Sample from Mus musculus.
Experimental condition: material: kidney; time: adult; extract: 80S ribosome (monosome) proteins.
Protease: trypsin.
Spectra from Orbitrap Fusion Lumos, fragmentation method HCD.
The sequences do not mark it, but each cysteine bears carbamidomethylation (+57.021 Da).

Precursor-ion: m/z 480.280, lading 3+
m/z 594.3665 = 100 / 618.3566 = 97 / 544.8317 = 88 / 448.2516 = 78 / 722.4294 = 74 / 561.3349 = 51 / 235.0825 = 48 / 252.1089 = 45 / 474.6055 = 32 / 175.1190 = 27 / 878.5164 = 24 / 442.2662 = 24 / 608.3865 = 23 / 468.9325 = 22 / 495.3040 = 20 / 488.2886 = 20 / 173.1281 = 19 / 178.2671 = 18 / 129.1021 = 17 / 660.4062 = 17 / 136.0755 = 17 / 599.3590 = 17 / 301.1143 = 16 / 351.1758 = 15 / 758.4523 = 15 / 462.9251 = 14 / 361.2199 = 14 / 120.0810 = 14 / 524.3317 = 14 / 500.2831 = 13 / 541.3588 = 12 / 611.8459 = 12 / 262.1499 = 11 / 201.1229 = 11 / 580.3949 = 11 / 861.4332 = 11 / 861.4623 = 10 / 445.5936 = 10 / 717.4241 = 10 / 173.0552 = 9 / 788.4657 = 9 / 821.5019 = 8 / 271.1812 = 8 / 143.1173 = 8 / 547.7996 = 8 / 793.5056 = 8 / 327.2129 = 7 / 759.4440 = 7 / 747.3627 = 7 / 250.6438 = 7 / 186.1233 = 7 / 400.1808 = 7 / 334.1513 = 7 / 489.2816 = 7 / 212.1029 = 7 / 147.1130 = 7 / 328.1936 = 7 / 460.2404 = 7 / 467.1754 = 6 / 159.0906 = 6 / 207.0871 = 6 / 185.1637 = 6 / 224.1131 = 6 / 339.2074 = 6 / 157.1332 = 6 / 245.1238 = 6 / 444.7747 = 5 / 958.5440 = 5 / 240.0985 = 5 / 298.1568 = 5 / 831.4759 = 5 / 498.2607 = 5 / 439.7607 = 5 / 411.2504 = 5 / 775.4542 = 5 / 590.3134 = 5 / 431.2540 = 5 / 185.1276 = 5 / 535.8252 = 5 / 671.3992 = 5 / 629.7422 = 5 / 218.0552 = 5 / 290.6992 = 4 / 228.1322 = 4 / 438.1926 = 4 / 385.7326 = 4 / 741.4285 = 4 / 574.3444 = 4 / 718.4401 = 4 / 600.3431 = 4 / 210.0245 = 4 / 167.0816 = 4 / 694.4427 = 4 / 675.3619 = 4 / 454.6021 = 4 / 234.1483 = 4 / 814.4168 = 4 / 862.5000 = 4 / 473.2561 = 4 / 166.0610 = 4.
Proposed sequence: NHVLSLSFPIRR
Est. probability: 99%
Could also be: none
Modified residues: none; Chemical formula: C65H107N21O16; Theoretical neutral mass: 1437.8205 Da; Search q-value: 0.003; Protein match: Glutamate dehydrogenase 1, mitochondrial (Glud1, P26443); Peptide ends: one end was not made by the enzyme
Matched peaks: 594.37 is y10++, 544.83 is y9++, 235.08 is b2-NH3+, 252.11 is b2+, 474.61 is precursor-NH3+++, 175.12 is y1+, 442.27 is y11+++, 488.29 is y8++, 351.18 is b3+, 120.08 is imm(F), 524.33 is y4-NH3+, 541.36 is y4+, 271.18 is y4++, 334.15 is b3-NH3+, 224.11 is a2+, 444.77 is y7++, 958.54 is y8-NH3+, 498.26 is b9++, 775.45 is y6+, 535.83 is y9-H2O++, 671.40 is y5-NH3+